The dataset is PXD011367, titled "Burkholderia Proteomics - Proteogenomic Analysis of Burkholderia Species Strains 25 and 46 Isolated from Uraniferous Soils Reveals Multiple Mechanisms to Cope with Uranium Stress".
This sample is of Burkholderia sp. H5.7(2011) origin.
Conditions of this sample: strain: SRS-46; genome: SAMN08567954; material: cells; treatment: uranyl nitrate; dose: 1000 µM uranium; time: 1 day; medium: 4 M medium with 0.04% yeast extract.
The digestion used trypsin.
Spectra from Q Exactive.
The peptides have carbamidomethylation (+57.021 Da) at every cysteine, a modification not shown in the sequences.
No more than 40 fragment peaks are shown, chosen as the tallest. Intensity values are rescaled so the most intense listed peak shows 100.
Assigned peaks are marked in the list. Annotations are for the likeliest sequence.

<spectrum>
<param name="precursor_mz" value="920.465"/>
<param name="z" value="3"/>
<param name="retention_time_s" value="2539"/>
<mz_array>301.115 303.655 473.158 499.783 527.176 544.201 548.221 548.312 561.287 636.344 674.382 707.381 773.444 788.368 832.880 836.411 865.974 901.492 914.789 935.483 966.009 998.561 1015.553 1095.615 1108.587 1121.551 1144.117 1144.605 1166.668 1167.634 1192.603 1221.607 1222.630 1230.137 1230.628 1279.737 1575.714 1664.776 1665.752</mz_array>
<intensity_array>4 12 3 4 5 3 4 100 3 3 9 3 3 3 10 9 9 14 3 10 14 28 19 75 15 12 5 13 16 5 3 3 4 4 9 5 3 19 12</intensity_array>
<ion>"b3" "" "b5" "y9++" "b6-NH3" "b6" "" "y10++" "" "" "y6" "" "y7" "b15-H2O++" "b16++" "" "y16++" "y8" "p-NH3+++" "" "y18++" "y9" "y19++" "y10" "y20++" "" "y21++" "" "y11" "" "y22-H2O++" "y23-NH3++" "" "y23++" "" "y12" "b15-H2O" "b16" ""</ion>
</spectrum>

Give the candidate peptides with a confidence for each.
ADNGDAWVEAHGEKLAPPQVSAEVLR (confident, 99%)

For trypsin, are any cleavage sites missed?
The enzyme failed to cut after K14, giving a count of 1.

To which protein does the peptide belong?
Chaperone protein DnaK (dnaK, A0AA40RAK0, Burkholderia ubonensis), residues 96 to 121; it is shared, with other genes numbering 1.